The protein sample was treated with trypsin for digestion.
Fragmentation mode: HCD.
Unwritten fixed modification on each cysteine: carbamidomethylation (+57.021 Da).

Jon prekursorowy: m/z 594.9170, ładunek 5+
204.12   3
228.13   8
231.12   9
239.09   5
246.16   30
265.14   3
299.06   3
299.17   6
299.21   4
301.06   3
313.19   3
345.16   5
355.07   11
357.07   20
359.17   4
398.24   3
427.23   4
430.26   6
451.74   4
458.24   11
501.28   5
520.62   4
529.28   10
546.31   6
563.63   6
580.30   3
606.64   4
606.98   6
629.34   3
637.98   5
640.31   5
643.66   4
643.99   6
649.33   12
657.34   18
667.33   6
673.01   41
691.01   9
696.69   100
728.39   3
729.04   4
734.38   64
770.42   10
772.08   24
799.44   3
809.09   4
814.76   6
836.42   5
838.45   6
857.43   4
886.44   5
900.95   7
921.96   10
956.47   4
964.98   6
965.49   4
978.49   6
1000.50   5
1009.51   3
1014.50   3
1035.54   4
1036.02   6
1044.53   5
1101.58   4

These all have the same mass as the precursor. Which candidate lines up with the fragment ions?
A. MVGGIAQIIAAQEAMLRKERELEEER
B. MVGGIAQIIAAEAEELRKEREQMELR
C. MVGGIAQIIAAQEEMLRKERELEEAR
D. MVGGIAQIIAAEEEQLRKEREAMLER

C fits best.

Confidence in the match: confident
Fragment assignments: {"y17³⁺": 696.69, "y18³⁺": 734.38, "y16³⁺": 673.01, "y2": 246.16, "y19³⁺": 772.08, "b7": 657.34, "y15³⁺": 649.33, "b5": 458.24, "b6": 529.28, "b8": 770.42, "b2": 231.12, "internal-GGI": 228.13, "y14-NH3²⁺": 900.95, "y13³⁺": 563.63, "y21³⁺": 838.45, "y15-NH3²⁺": 964.98, "y14³⁺ 13C": 606.98, "y20³⁺": 814.76, "internal-GGIA": 299.17, "y17-NH3²⁺": 1036.02, "y17²⁺": 1044.53, "b7-NH3": 640.31, "y13-NH3²⁺": 836.42, "b4": 345.16, "y16-NH3²⁺": 1000.50, "a6": 501.28, "y7²⁺": 451.74, "y14³⁺": 606.64, "y12³⁺": 520.62, "internal-IAQ": 313.19, "y9²⁺": 580.30, "a7": 629.34}